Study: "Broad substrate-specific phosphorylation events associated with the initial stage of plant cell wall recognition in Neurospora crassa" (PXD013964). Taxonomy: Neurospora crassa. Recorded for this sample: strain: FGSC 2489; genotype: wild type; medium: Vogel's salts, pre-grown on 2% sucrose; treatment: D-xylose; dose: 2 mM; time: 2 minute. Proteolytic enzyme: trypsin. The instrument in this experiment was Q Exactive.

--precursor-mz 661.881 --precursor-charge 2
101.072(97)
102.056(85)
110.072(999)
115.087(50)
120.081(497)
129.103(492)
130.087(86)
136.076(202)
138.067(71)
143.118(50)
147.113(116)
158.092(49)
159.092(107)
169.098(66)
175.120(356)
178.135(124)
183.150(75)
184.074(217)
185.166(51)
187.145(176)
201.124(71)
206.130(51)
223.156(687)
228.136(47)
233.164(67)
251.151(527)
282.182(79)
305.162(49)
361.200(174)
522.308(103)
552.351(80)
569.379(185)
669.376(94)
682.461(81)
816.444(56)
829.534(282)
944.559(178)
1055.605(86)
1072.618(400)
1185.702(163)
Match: HLQDFLPALLR 0.99
Formula: C62H99N17O15
Matched intensity: 66%
Cleavages seen: 7 of 10
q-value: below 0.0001
Measured neutral mass: 1321.747 Da
Stretches of unproven order: P7-L10
Peaks accounted for: Q immonium (101.07), H immonium (110.07), F immonium (120.08), y1-NH3 (158.09), int(PA) (169.10), y1 (175.12), a2 (223.16), b2 (251.15), int(LPA) (282.18), b3-H2O (361.20), y5-NH3 (552.35), y5 (569.38), y6 (682.46), y7 (829.53), y8 (944.56), y9 (1072.62), y10 (1185.70)